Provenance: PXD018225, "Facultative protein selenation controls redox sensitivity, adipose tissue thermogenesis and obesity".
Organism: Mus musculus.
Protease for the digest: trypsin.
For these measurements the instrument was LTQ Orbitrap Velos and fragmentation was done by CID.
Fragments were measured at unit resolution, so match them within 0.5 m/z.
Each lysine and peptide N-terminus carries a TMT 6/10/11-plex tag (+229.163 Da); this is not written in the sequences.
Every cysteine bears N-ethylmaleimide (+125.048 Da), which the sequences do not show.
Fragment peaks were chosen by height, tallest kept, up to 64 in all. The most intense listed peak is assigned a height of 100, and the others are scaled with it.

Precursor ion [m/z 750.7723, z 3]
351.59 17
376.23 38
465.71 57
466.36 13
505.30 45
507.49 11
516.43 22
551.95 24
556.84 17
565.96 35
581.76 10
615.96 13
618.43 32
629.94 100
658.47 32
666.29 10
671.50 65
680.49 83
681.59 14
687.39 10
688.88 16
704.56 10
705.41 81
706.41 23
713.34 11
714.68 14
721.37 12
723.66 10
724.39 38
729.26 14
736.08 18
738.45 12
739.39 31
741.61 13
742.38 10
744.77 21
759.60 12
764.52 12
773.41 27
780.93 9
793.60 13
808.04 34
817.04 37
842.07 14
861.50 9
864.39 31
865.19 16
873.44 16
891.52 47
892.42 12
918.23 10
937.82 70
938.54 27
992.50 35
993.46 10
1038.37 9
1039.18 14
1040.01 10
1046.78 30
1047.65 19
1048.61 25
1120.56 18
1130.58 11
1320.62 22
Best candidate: KDLDTVQTWSLEK - confident, 99%
Chemical formula: C93[13C]12H171N20[15N]3O30
Mass error: +3.3 ppm
Backbone bonds with an ion: 9 of 12
From protein: Microtubule-actin cross-linking factor 1, isoforms 1/2/3/4 (Macf1, Q9QXZ0)
Order taken from the database: K1-D4
Ion assignments: 629.94 [b7^2], 680.49 [b8^2], 705.41 [y4], 937.82 [b12^2], 671.50 [b8-H2O^2], 465.71 [b4^2], 891.52 [y5], 505.30 [y2], 376.23 [y1], 817.04 [b10^2], 565.96 [b6^2], 992.50 [y6], 808.04 [b10-H2O^2], 618.43 [y3], 773.41 [b9^2], 551.95 [y7-H2O^2], 706.41 [y4+i], 516.43 [b5^2], 1320.62 [y9], 744.77 [precursor-H2O^3], 1120.56 [y7], 556.84 [b6-H2O^2], 873.44 [b11^2 or y5-H2O], 764.52 [b9-H2O^2], 892.42 [y5+i], 1130.58 [b6], 993.46 [y6+i], 687.39 [y4-H2O]